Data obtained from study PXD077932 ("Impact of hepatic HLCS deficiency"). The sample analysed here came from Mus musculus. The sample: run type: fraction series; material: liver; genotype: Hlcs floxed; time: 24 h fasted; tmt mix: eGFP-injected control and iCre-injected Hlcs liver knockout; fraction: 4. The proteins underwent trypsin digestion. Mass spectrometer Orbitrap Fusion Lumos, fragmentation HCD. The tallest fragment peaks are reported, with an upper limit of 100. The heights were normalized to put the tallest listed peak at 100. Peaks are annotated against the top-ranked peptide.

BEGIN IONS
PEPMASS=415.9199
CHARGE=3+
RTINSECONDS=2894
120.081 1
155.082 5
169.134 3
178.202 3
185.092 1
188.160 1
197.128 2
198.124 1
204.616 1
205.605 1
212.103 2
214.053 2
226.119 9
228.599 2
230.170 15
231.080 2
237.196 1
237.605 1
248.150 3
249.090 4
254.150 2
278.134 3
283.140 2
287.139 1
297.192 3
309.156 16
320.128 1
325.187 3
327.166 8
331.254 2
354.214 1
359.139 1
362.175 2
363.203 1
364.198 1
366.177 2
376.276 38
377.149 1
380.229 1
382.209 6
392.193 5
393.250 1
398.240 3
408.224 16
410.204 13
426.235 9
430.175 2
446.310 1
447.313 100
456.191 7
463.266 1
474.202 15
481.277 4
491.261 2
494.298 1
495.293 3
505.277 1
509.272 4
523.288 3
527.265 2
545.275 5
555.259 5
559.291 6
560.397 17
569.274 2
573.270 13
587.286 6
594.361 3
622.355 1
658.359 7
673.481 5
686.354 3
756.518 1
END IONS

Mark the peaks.
376.276 = y1; 447.313 = y2; 560.397 = y3; 673.481 = y4; 197.128 = b2; 254.150 = b3; 325.187 = b4; 426.235 = b5; 573.270 = b6; 686.354 = b7; 756.518 = y5-CH4SO; 408.224 = b5-H2O; 509.272 = b6-CH4SO; 555.259 = b6-H2O; 622.355 = b7-CH4SO; 169.134 = a2; 297.192 = a4; 398.240 = a5; 545.275 = a6; 658.359 = a7; 155.082 = int. PG; 226.119 = int. PGA; 231.080 = int. TM[Oxidation]-H2O; 249.090 = int. TM[Oxidation]; 320.128 = int. ATM[Oxidation]; 327.166 = int. PGAT; 362.175 = int. TM[Oxidation]L; 377.149 = int. GATM[Oxidation]; 474.202 = int. PGATM[Oxidation]; 587.286 = int. PGATM[Oxidation]L; 230.170 = tag ion

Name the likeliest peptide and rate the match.
VPGATM[Oxidation]LLAK[TMT6plex]
How sure: 0.99

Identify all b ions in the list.
b2, b3, b4, b5, b6 and b7.

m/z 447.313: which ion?
m/z 447.313 is identified as y2, representing the last 2 residues (AK), charge 1+.